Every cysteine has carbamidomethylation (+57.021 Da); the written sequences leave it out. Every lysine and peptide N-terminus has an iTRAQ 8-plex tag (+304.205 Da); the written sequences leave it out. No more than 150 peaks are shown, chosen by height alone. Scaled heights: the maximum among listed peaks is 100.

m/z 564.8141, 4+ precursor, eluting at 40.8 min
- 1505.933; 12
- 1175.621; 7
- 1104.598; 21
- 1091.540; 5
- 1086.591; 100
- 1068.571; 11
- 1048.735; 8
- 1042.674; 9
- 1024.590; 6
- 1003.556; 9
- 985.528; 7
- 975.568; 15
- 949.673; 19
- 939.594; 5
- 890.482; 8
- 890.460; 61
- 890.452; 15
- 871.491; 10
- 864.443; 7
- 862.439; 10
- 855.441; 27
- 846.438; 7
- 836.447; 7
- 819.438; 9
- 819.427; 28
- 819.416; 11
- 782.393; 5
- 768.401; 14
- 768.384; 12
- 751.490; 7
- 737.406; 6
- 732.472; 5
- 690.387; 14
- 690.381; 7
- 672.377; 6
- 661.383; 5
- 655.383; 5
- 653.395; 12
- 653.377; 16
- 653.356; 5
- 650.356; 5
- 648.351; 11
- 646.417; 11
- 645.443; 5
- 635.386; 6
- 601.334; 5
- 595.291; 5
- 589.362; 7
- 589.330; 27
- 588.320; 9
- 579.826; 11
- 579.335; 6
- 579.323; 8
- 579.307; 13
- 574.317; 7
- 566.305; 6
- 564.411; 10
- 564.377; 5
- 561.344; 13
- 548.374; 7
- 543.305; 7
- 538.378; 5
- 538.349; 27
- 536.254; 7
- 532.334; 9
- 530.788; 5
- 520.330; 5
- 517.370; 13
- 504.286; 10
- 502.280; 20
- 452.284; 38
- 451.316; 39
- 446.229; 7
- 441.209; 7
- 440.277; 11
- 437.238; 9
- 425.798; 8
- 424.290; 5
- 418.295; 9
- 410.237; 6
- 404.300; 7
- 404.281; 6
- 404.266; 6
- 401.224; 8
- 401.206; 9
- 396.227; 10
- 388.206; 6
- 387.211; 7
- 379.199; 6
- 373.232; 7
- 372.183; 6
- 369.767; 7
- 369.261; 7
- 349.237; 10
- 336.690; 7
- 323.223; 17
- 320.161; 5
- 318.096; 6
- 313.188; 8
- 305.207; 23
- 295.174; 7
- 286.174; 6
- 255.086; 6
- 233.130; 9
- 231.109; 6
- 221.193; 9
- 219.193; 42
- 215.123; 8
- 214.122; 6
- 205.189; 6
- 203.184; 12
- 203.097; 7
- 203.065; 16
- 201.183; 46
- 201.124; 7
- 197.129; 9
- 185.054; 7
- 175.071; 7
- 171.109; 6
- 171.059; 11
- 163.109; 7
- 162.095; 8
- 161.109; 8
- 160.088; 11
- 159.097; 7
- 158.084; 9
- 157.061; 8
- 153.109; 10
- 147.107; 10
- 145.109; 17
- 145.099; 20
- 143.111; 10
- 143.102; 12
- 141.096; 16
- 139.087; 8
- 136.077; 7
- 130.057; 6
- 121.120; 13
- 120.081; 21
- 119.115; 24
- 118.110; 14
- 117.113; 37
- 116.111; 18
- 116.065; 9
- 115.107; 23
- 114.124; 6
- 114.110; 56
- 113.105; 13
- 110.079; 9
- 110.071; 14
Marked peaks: 451.32 y1 +K | 538.35 y2 +S | 653.38 y3 +D | 768.40 y4 +D | 855.44 y5 +S | 452.28 b1 +F | 589.33 b2 +H | 295.17 b2^2 | 690.39 b3 +T | 819.43 b4 +E | 890.46 b5 +A | 1003.56 b6 +L | 502.28 b6^2 | 1104.60 b7 +T | 1175.62 b8 +A | 588.32 b8^2 | 520.33 y2-H2O | 672.38 b3-H2O | 336.69 b3-H2O^2 | 401.21 b4-H2O^2 | 985.53 b6-H2O | 1086.59 b7-H2O | 579.32 b8-H2O^2 | 424.29 a1 | 561.34 a2 | 286.17 ALT internal | 110.07 imm H | 113.11 reporter ion | 114.11 reporter ion | 115.11 reporter ion | 116.11 reporter ion | 117.11 reporter ion | 118.11 reporter ion | 119.12 reporter ion | 121.12 reporter ion | 579.83 b8-H2O^2 M+1
Proposed peptide: FHTEALTALLSDDSK, 0.99
Chemical formula: C86[13C]14H162N24[15N]2O32; Theoretical neutral mass: 2255.2259 Da; Error: +0.6 ppm; Bonds covered: 13 of 14; Source protein: Eukaryotic peptide chain release factor subunit 1 (Etf1, Q8BWY3); Species: Mus musculus; Precursor neutral mass: 2255.227 Da

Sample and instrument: The sample comes from Mus musculus. Sample details: material: cultured fibroblast cells; time: 24 h treatment; medium: DMEM with 10% fetal bovine serum; mixed in run: normal NIH-3T3 and Ras-transformed NIH-3T3 cells treated with vehicle (DMSO), geldanamycin, PU-H71 or pochoxime A. The proteins underwent trypsin digestion. The peptides were measured on TripleTOF 5600.